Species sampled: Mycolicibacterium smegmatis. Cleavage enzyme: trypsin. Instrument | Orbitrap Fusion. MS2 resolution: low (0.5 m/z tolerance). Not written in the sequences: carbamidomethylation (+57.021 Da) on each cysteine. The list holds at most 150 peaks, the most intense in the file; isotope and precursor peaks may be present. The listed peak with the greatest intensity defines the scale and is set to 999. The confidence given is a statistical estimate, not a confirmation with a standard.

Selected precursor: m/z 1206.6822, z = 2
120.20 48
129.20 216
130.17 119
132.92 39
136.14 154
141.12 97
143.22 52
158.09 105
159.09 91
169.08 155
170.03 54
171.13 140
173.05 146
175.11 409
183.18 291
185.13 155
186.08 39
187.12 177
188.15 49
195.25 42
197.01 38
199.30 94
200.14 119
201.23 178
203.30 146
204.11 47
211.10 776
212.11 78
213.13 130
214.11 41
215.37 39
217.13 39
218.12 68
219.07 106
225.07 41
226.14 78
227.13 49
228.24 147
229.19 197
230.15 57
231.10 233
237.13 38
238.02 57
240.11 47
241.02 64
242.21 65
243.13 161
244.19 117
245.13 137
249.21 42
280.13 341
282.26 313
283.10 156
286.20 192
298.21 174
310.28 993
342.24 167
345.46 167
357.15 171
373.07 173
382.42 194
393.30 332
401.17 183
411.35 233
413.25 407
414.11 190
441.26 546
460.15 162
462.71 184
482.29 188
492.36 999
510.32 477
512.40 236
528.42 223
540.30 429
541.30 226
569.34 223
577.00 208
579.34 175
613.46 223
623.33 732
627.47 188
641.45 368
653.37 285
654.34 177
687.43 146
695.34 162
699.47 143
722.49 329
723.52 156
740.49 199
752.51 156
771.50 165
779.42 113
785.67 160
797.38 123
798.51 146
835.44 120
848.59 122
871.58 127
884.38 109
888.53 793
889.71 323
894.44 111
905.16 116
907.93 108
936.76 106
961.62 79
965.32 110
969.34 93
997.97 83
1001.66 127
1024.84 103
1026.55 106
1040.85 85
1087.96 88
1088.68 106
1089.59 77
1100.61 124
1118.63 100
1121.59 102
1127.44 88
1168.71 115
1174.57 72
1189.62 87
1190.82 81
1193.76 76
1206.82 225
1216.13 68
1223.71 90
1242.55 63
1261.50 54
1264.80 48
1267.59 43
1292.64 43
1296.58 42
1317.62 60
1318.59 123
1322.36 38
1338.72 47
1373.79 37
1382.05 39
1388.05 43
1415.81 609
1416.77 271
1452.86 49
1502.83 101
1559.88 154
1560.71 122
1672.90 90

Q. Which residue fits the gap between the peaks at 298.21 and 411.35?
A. The difference is 113.14, which corresponds to leucine or isoleucine (L/I), residue mass 113.08.

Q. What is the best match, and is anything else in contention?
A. SLPLVMVIGSPETSIPVLSFAVR
Probability correct: 99%

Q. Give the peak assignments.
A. imm F = 120.20 | y1-NH3 = 158.09 | a2 = 173.05 | y1 = 175.11 | b2-H2O = 183.18 | b2 = 201.23 | b3-H2O = 280.13 | b3 = 298.21 | b4-H2O = 393.30 | b4 = 411.35 | a5 = 482.29 | y4 or b5-H2O = 492.36 | b5 = 510.32 | y5 = 579.34 | a6 = 613.46 | b6-H2O = 623.33 | b6 = 641.45 | b7-H2O = 722.49 | b7-H2O M+1 = 723.52 | b7 = 740.49 | b8-H2O = 835.44 | y8 = 888.53 | y8 M+1 = 889.71 | y9 = 1001.66 | y10 = 1088.68 | y10 M+1 = 1089.59 | y11 = 1189.62 | b12 = 1223.71 | y13 = 1415.81 | y13 M+1 = 1416.77 | y14 = 1502.83 | y15 = 1559.88 | y15 M+1 = 1560.71 | y16 = 1672.90

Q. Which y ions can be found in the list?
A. y1, y5, y8, y9, y10, y11, y13, y14, y15 and y16.